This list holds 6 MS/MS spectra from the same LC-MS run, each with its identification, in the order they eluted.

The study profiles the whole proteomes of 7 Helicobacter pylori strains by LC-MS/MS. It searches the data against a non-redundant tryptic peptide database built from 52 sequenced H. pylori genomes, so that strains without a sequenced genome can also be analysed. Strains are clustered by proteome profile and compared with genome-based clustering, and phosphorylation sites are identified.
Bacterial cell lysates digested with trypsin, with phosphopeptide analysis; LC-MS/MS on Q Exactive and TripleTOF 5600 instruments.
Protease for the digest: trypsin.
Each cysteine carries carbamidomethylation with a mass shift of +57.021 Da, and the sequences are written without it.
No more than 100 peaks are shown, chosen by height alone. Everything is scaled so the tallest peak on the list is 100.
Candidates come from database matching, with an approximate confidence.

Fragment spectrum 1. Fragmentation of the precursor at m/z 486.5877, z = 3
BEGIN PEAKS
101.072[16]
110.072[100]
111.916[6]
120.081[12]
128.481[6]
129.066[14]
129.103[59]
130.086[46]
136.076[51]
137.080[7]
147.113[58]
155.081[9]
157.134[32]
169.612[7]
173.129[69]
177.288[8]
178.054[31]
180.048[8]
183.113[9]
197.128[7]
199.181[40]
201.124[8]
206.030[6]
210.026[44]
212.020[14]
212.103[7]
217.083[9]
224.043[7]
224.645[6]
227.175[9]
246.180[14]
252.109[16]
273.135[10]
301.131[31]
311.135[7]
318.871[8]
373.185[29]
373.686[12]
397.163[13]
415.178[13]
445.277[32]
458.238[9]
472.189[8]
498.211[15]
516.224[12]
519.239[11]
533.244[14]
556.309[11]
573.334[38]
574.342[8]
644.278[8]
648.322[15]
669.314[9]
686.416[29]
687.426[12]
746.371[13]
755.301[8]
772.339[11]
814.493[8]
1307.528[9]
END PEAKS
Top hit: HYNTQQLQAQVK
ID confidence: confident
Elemental formula: C63H100N20O20; Precursor error: -0.7 ppm; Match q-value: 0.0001
Ions assigned: imm(Q) at 101.072; imm(H) at 110.072; y1-H2O at 129.103; y1-NH3 at 130.086; imm(Y) at 136.076; imm(Y) iso1 at 137.080; y1 at 147.113; y2 at 246.180; a2 at 273.135; b2 at 301.131; b3-H2O at 397.163; b3 at 415.178; y4 at 445.277; b4-H2O at 498.211; b4 at 516.224; y5-NH3 at 556.309; y5 at 573.334; y5 iso1 at 574.342; b5 at 644.278; y6 at 686.416; b6-NH3 at 755.301; b6 at 772.339; y7 at 814.493

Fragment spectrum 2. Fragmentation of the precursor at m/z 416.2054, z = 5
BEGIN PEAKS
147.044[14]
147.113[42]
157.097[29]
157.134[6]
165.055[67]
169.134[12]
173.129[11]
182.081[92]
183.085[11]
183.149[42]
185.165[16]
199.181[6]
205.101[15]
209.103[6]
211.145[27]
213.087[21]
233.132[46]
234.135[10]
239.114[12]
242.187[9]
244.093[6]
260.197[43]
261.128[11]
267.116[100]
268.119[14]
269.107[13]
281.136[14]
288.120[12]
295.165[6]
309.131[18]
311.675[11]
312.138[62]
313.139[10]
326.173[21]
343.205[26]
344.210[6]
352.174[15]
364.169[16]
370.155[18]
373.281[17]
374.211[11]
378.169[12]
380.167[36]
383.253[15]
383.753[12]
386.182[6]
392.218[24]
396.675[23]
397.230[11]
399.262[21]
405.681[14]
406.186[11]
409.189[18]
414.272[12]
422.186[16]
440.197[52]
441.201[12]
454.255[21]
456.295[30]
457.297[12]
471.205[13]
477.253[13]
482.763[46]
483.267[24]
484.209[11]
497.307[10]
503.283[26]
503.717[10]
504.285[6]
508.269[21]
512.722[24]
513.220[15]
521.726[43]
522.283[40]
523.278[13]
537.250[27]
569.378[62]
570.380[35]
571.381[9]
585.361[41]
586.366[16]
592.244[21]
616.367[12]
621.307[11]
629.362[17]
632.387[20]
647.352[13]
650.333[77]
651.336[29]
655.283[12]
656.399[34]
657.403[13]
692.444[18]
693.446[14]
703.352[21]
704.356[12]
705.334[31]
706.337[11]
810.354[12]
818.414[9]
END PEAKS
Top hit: TMHTFHTEGAGGGHAPDIIK
ID confidence: confident
Elemental formula: C90H137N27O28S; Precursor error: +2.8 ppm; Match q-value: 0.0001; Protein's organism: Helicobacter pylori
Ions assigned: y1 at 147.113; a2 at 205.101; y2-H2O at 242.187; y2 at 260.197; internal-TEG at 288.120; internal-GGGH at 309.131; internal-PDI at 326.173; b3 at 370.155; y3 at 373.281; b6²⁺ at 378.169; internal-HTF at 386.182; y7²⁺ at 397.230; y9²⁺ at 454.255; b4 at 471.205; y10²⁺ at 482.763; y10²⁺ iso1 at 483.267; b8-H2O²⁺ at 484.209; b9-H2O²⁺ at 512.722; b9-H2O²⁺ iso1 at 513.220; b9²⁺ at 521.726; y5 at 585.361; y5 iso1 at 586.366; y6 at 656.399; y6 iso1 at 657.403

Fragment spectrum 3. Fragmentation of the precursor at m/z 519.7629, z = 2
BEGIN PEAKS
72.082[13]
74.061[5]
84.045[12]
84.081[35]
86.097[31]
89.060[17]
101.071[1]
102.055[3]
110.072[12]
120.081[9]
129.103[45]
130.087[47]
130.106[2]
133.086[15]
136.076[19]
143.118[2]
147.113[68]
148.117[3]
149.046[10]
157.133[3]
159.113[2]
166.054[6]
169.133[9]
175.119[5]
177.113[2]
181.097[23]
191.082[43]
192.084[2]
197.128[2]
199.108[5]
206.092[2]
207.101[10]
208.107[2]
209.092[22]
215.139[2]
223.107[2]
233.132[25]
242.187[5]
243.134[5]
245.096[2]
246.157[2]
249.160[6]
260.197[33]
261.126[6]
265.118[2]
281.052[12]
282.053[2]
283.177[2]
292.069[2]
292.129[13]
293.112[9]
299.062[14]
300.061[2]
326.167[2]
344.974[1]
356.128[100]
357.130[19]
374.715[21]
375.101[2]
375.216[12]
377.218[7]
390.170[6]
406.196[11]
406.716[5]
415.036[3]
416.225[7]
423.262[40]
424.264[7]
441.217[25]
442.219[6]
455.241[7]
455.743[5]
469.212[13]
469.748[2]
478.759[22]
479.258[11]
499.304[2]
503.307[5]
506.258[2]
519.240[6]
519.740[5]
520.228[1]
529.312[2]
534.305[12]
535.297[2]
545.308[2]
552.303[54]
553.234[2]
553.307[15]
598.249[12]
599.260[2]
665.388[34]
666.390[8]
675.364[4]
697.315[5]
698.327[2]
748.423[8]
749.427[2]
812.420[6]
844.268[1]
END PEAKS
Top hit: EPM(+15.99)IEYLK
ID confidence: confident
Elemental formula: C47H75N9O15S; Precursor error: +0.9 ppm; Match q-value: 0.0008; Protein's organism: Helicobacter pylori
Ions assigned: imm(E-H2O) at 84.045; imm(K-NH3) at 84.081; imm(L/I) at 86.097; a1 at 102.055; y1-H2O at 129.103; y1-NH3 at 130.087; y1-H2O iso1 at 130.106; imm(Y) at 136.076; y1 at 147.113; y1 iso1 at 148.117; a2 at 199.108; b2-H2O at 209.092; internal-IE-CO at 215.139; internal-M(+15.99)I-CO at 233.132; y2-H2O at 242.187; internal-IE at 243.134; internal-PM(+15.99) at 245.096; y2 at 260.197; internal-M(+15.99)I at 261.126; internal-EY-CO at 265.118; internal-EY at 293.112; b3-H2O at 356.128; b3-H2O iso1 at 357.130; y6-CH4SO²⁺ at 374.715; y6-CH4SO²⁺ iso1 at 375.216; internal-M(+15.99)IE at 390.170; internal-IEY at 406.196; y6²⁺ at 406.716; y3 at 423.262; y3 iso1 at 424.264; y7²⁺ at 455.241; y7²⁺ iso1 at 455.743; b4-H2O at 469.212; y4 at 552.303; internal-M(+15.99)IEY at 553.234; y4 iso1 at 553.307; y5 at 665.388; y5 iso1 at 666.390; y6-CH4SO at 748.423; y6-CH4SO iso1 at 749.427; y6 at 812.420

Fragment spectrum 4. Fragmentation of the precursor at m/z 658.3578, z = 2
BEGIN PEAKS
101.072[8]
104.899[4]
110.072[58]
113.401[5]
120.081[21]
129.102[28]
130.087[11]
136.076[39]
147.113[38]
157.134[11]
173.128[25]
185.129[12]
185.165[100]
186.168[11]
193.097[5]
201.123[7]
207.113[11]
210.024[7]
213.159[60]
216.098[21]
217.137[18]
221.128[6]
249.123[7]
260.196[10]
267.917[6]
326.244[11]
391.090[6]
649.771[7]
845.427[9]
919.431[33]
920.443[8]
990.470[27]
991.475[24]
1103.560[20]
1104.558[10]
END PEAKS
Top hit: IVLANEEDATLK
ID confidence: probable
Elemental formula: C57H98N14O21; Precursor error: -1.6 ppm; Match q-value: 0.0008; Protein's organism: Helicobacter pylori
Ions assigned: y1-H2O at 129.102; y1-NH3 at 130.087; y1 at 147.113; internal-LA-CO at 157.134; internal-LA at 185.129; a2 at 185.165; a2 iso1 at 186.168; b2 at 213.159; y2 at 260.196; b3 at 326.244; y8 at 919.431; y8 iso1 at 920.443; y9 at 990.470; y9 iso1 at 991.475; y10 at 1103.560; y10 iso1 at 1104.558

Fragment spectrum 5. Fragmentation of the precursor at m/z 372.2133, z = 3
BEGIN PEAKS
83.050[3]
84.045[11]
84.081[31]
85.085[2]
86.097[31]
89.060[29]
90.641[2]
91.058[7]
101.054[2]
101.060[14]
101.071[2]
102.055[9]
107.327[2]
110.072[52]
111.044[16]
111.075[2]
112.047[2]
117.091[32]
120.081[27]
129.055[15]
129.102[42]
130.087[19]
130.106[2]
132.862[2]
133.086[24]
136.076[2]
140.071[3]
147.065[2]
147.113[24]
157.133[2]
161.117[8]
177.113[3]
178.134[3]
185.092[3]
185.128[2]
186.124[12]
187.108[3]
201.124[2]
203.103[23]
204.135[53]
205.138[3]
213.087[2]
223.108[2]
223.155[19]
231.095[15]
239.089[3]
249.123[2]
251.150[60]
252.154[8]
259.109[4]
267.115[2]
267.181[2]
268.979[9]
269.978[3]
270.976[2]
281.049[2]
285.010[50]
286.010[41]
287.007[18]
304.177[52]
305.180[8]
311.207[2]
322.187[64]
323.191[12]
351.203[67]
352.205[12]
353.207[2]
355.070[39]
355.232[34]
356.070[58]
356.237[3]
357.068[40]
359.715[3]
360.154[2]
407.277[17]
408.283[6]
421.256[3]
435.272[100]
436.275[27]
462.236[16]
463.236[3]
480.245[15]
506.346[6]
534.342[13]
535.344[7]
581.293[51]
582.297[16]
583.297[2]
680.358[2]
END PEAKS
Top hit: HLALVTEFGK
ID confidence: confident
Elemental formula: C52H83N13O14; Precursor error: -0.2 ppm; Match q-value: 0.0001; Protein's organism: Helicobacter pylori
Ions assigned: imm(E-H2O) at 84.045; imm(K-NH3) at 84.081; imm(K-NH3) iso1 at 85.085; imm(L/I) at 86.097; imm(E) at 102.055; imm(H) at 110.072; imm(H) iso1 at 111.075; imm(F) at 120.081; y1-H2O at 129.102; y1-NH3 at 130.087; y1-H2O iso1 at 130.106; y1 at 147.113; internal-LA-CO at 157.133; internal-LA at 185.128; y2-H2O at 186.124; y2-NH3 at 187.108; internal-VT at 201.124; internal-TE-CO at 203.103; y2 at 204.135; y2 iso1 at 205.138; internal-TE-H2O at 213.087; a2 at 223.155; internal-TE at 231.095; b2 at 251.150; b2 iso1 at 252.154; b3-H2O at 304.177; b3-H2O iso1 at 305.180; b3 at 322.187; b3 iso1 at 323.191; y3 at 351.203; y3 iso1 at 352.205; y3 iso2 at 353.207; a4 at 407.277; a4 iso1 at 408.283; b4 at 435.272; b4 iso1 at 436.275; y4-H2O at 462.236; y4-H2O iso1 at 463.236; y4 at 480.245; a5 at 506.346; b5 at 534.342; b5 iso1 at 535.344; y5 at 581.293; y5 iso1 at 582.297; y5 iso2 at 583.297; y6 at 680.358

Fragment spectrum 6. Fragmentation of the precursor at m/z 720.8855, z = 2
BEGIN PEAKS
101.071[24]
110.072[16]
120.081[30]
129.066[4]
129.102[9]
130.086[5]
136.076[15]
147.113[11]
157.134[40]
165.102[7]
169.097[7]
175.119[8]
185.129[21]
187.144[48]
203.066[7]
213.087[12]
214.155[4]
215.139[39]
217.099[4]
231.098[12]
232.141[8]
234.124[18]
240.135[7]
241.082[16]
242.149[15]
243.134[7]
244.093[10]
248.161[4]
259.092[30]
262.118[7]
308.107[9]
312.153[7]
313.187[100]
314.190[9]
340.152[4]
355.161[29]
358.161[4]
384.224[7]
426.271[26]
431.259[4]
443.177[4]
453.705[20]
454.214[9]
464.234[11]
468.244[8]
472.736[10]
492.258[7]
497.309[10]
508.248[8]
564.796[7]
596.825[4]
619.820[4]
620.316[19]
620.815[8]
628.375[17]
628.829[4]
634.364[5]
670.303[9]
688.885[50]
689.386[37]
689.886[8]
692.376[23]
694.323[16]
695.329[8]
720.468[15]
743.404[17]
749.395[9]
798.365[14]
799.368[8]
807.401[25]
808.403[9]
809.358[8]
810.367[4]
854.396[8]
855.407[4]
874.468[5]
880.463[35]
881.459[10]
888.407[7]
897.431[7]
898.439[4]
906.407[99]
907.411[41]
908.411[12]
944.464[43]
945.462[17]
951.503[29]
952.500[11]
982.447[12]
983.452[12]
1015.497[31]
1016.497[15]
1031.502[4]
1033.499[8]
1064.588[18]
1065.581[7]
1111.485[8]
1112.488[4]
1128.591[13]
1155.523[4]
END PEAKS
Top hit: AIQLAHDSIM(+15.99)LGR
ID confidence: confident
Elemental formula: C61H105N19O19S; Precursor error: +0.7 ppm; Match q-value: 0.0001
Ions assigned: imm(Q) at 101.071; imm(H) at 110.072; a2 at 157.134; y1 at 175.119; b2 at 185.129; y2 at 232.141; b3 at 313.187; b3 iso1 at 314.190; b4 at 426.271; y8²⁺ at 472.736; y4 at 492.258; b5 at 497.309; y9²⁺ at 508.248; y10²⁺ at 564.796; y11-CH4SO²⁺ at 596.825; y11-H2O²⁺ at 619.820; y11-NH3²⁺ at 620.316; y11-NH3²⁺ iso1 at 620.815; y6-CH4SO at 628.375; y11²⁺ at 628.829; b6 at 634.364; prec-CH4SO²⁺ at 688.885; prec-CH4SO²⁺ iso1 at 689.386; prec-CH4SO²⁺ iso2 at 689.886; y6 at 692.376; y7-CH4SO at 743.404; b7 at 749.395; y7 at 807.401; y7 iso1 at 808.403; y8-CH4SO at 880.463; y8-CH4SO iso1 at 881.459; y8 at 944.464; y8 iso1 at 945.462; y9-CH4SO at 951.503; y9-CH4SO iso1 at 952.500; y9 at 1015.497; y9 iso1 at 1016.497; y10-CH4SO at 1064.588; y10 at 1128.591
Likely co-fragmented peptide: EEVPAADLSDQVPDTESETK (3+, m/z 720.67): y1 at 147.113; y2 at 248.161; b2 at 259.092; b3 at 358.161; y4 at 464.234; y6 at 694.323; y7 at 809.358; y8 at 906.407; b11 at 1155.523